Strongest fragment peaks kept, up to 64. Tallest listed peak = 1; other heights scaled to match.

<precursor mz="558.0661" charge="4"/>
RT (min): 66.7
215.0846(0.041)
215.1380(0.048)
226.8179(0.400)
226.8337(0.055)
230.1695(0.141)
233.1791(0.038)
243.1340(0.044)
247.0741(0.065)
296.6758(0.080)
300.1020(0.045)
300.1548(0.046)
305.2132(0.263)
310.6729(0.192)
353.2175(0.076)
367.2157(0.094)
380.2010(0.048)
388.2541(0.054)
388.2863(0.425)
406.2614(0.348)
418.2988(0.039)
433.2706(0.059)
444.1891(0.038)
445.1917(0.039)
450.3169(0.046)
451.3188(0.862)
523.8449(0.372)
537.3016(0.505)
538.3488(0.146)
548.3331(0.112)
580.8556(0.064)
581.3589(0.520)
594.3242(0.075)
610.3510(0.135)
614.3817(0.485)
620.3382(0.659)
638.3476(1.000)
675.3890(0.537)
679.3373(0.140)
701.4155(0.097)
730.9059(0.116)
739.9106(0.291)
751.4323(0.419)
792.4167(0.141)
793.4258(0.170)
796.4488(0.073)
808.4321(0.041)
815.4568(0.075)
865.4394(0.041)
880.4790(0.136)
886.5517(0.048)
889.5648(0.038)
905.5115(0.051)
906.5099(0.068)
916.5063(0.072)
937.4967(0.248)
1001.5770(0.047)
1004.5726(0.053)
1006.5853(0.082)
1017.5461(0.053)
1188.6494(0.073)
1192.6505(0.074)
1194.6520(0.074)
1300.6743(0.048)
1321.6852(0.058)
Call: (tmtpro)-TMTLEGMDK(tmtpro)YK(tmtpro)
Assignment confidence: 99%
Competing matches: none found
PTMs: a TMTpro tag on the N-terminus, a TMTpro tag on K9 and a TMTpro tag on K11
Matched intensity: 66%
Cleavages seen: 10 of 10
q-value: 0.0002
From protein: DNA topoisomerase 1 (topA, Q6MP96)
Organism: Bdellovibrio bacteriovorus
Precursor neutral mass: 2228.235 Da
Annotation: int TL = 215.1380 | int LE = 243.1340 | int MD = 247.0741 | int LEG = 300.1548 | intact tag = 305.2132 | b1 = 406.2614 | y1 = 451.3188 | y3++ = 523.8449 | b2 = 537.3016 | int DK(tmtpro) = 548.3331 | y4++ = 581.3589 | a3 = 610.3510 | y2 = 614.3817 | b3-H2O = 620.3382 | b3 = 638.3476 | y6++ = 675.3890 | y7-H2O++ = 730.9059 | y7++ = 739.9106 | b4 = 751.4323 | y8++ = 796.4488 | b9++ = 808.4321 | b5 = 880.4790 | b6 = 937.4967

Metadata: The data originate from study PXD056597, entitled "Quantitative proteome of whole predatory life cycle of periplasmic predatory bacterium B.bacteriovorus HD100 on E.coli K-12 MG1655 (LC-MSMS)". This one is from Bdellovibrio bacteriovorus HD100. Digested with trypsin. Tandem mass spectra were obtained on Orbitrap Fusion Lumos.